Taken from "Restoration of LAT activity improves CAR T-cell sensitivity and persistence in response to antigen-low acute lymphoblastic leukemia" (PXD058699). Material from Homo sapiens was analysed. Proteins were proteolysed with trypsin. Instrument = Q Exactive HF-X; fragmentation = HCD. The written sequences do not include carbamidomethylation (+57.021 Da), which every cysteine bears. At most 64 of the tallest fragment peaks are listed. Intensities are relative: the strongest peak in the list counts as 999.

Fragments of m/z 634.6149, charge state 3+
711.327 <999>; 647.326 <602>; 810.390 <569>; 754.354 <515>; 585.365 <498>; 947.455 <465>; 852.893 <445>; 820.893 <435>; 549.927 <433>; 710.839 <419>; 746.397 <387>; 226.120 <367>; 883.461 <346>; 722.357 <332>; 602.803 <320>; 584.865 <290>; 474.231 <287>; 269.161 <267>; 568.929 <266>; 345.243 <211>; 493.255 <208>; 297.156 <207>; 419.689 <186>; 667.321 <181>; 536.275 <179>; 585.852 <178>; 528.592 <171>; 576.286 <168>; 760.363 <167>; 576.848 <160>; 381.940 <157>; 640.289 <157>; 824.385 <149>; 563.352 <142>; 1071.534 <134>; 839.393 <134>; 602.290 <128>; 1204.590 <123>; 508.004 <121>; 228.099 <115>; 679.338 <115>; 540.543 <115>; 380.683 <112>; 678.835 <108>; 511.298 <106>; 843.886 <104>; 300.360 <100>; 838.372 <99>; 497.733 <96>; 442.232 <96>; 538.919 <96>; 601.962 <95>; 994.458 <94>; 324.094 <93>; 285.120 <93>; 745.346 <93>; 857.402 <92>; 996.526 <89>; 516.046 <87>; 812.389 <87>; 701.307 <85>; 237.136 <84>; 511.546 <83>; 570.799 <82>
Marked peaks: 493.255 -> y4; 640.289 -> y5; 711.327 -> y6; 810.390 -> y7; 947.455 -> y8; 474.231 -> y8++; 1204.590 -> y11; 602.803 -> y11++; 667.321 -> y12++; 710.839 -> y13++; 754.354 -> y14++; 324.094 -> b3; 647.326 -> y6-CH4SO; 746.397 -> y7-CH4SO; 883.461 -> y8-CH4SO; 442.232 -> y8-CH4SO++; 570.799 -> y11-CH4SO++; 678.835 -> y13-CH4SO++; 722.357 -> y14-CH4SO++; 745.346 -> y14-H2O++; 824.385 -> y16-H3PO4++; 852.893 -> y17-H3PO4++; 226.120 -> b3-H3PO4; 297.156 -> b4-H3PO4; 857.402 -> b10-H3PO4; 994.458 -> b11-H3PO4; 497.733 -> b11-H3PO4++; 601.962 -> precursor-H3PO4+++; 237.136 -> internal HV; 679.338 -> y13-CH4SO++ isotope
Possible peptides: {"VGS[+79.9663]ASSEGSIHVAM[+15.9949]GNFR": "good, 95%"}
Modified residues: phosphorylation on S3 and oxidation on M14
Theoretical neutral mass: 1900.8139 Da
Error: +4.7 ppm
Explained intensity: 58%
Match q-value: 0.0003
Protein match: RAS protein activator like-3 (RASAL3, Q86YV0)
Position in protein: 162-179
Taxon: Homo sapiens
Order not fixed by the main ion series: V1-S3, G8-I10, G15-R18